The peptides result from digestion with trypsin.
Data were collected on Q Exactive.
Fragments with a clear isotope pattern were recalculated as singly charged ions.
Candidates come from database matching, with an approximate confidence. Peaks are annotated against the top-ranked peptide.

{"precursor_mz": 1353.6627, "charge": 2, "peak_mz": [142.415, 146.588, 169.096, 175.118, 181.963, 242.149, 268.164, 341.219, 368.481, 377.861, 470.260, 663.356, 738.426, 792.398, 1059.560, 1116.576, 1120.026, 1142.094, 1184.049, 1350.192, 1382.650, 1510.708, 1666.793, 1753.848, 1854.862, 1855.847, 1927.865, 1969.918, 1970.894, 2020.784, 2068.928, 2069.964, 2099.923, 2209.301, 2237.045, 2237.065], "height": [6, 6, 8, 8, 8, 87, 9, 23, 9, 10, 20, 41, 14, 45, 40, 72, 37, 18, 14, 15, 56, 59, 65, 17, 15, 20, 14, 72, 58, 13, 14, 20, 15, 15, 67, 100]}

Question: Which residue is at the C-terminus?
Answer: R = arginine.

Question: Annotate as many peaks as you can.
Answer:
175.118	y1
663.356	y6
792.398	y7
1059.560	y10
1116.576	y11
1382.650	y13
1510.708	y14
1666.793	y16
1854.862	y18
1969.918	y19
2237.065	y22
242.149	b2
341.219	b3
470.260	b4
169.096	PA internal
268.164	PAV internal

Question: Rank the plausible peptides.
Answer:
- LQVEPAVDTSGVQCYGPGIEGQGVFR (confident)